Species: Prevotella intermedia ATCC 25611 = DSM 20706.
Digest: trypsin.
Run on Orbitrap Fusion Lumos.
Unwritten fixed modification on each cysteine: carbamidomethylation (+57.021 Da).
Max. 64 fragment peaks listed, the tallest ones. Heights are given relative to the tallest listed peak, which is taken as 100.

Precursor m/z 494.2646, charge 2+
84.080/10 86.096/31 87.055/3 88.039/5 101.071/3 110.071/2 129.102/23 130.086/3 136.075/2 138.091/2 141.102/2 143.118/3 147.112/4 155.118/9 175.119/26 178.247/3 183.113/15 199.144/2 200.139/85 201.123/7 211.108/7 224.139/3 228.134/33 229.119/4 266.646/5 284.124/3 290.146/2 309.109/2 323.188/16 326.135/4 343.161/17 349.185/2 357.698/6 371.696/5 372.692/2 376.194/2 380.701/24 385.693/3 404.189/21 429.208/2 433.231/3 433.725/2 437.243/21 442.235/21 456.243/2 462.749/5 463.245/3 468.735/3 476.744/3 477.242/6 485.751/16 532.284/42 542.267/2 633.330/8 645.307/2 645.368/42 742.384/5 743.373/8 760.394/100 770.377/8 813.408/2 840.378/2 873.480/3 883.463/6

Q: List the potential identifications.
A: NLDIKNDR (confidence 0.99)

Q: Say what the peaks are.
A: 84.080 [imm K-NH3], 86.096 [imm L/I], 87.055 [a1], 88.039 [imm D], 175.119 [y1], 200.139 [a2], 201.123 [LD-CO internal], 211.108 [b2-NH3], 228.134 [b2], 229.119 [LD internal], 266.646 [y4++], 290.146 [y2], 323.188 [y5++], 326.135 [b3-NH3], 343.161 [b3], 371.696 [y6-H2O++], 380.701 [y6++], 404.189 [y3], 437.243 [y7++], 456.243 [b4], 485.751 [prec-NH3++], 532.284 [y4], 645.368 [y5], 742.384 [y6-H2O], 743.373 [y6-NH3], 760.394 [y6], 813.408 [b7], 873.480 [y7]

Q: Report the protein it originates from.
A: DNA mismatch repair protein MutS (CLI71_03270, A0A2A6EGX6), residues 73 to 80.